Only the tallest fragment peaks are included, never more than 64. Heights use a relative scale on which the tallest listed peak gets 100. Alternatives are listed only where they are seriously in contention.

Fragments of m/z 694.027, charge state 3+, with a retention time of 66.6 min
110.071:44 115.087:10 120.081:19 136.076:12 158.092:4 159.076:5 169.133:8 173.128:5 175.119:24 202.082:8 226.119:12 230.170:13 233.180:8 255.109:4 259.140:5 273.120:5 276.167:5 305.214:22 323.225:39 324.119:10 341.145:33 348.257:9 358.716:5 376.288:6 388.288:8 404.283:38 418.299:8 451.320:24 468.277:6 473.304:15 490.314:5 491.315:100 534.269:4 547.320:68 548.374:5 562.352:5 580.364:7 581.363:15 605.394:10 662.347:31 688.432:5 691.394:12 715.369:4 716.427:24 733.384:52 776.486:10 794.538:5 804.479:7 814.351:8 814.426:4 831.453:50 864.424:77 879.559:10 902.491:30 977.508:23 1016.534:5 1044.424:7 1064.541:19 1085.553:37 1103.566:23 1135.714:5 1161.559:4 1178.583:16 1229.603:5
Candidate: [TMTpro]-VSPQDANSLMAN[Deamidated]GTLTR (prob. 0.99)
PTMs: a TMTpro tag on the N-terminus and deamidation on N12
Chemical formula: C80[13C]7H147N23[15N]2O31S
Matched intensity: 68%
Protein: Catenin delta 1 (Ctnnd1, A0ABK0LIE1)
Observed mass: 2079.059 Da
Order not fixed by the main ion series: P3-Q4, G13-L15
Peak labels: b2 at 491.315; y8 at 864.424; y5 at 547.320; y7 at 733.384; b5 at 831.453; b1 at 404.283; b8-H2O at 1085.553; int(PQD) at 341.145; y6 at 662.347; b6 at 902.491; y1 at 175.119; b4 at 716.427; b8 at 1103.566; y9 at 977.508; whole tag at 305.214; y10 at 1064.541; y11 at 1178.583; b2-H2O at 473.304; int(PQ) at 226.119; int(NS) at 202.082; a1 at 376.288; y2-NH3 at 259.140; int(ANS) at 273.120; int(GT) at 159.076; y2 at 276.167; b7 at 1016.534; a4 at 688.432; y1-NH3 at 158.092; int(ANS-H2O) at 255.109; y11-NH3 at 1161.559; y7-H2O at 715.369; b5-NH3 at 814.426

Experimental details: The sample was taken from Rattus norvegicus. Recorded for this sample: material: hippocampus; time: aged (70 weeks old at start); tmt mix: ethanol gavage and water gavage rats; fraction: 21. Digested with trypsin. Note that the instrument was Q Exactive HF.